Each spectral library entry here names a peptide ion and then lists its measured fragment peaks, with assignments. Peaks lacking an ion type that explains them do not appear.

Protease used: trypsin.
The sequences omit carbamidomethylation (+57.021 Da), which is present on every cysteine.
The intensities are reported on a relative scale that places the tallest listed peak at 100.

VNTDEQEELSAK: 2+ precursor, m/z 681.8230
(129.102,6) = y1-H2O+
(147.113,10) = y1+
(197.092,50) = b2-NH3+
(214.119,87) = b2+
(216.099,10) = int NT
(218.149,11) = y2+
(305.182,43) = y3+
(315.163,19) = b3+
(418.267,31) = y4+
(547.308,7) = y5+
(623.282,10) = y11-H2O++
(672.825,8) = precursor-H2O++
(673.298,10) = precursor-NH3++
(676.350,28) = y6+
(787.382,8) = y7-NH3+
(804.408,51) = y7+
(933.443,52) = y8+
(1048.471,56) = y9+
(1149.520,100) = y10+
P(correct): 99%